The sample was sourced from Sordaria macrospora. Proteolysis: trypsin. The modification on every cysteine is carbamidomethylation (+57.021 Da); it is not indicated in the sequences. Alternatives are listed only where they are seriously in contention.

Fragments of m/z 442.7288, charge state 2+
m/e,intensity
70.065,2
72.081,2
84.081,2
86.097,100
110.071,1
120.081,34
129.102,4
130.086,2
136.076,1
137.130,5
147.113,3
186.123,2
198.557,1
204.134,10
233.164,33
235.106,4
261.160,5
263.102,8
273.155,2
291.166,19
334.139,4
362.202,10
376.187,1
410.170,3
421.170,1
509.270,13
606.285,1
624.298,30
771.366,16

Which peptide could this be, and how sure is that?
IFDFASGK
Chance of being right: 99%

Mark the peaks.
| m/z | ion |
|---|---|
| 86.097 | imm L/I |
| 120.081 | imm F |
| 233.164 | a2+ |
| 624.298 | y6+ |
| 291.166 | y3+ |
| 771.366 | y7+ |
| 509.270 | y5+ |
| 362.202 | y4+ |
| 204.134 | y2+ |
| 263.102 | internal FD |
| 261.160 | b2+ |
| 129.102 | y1-H2O+ |
| 235.106 | internal FD-CO |
| 334.139 | internal DFA |
| 147.113 | y1+ |
| 410.170 | internal FDF |
| 186.123 | y2-H2O+ |
| 84.081 | imm K-NH3 |
| 273.155 | y3-H2O+ |
| 130.086 | y1-NH3+ |
| 606.285 | y6-H2O+ |
| 376.187 | b3+ |
| 421.170 | internal DFAS |

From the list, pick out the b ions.
b2 and b3.

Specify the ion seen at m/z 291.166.
The annotation at m/z 291.166 is y3+, which stands for the last 3 residues (SGK), charge 1+.

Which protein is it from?
Peptidyl-prolyl cis-trans isomerase-like 1 (SMACR_08479, A0A8S8ZM79), residues 296 to 303.

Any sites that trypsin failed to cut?
None present.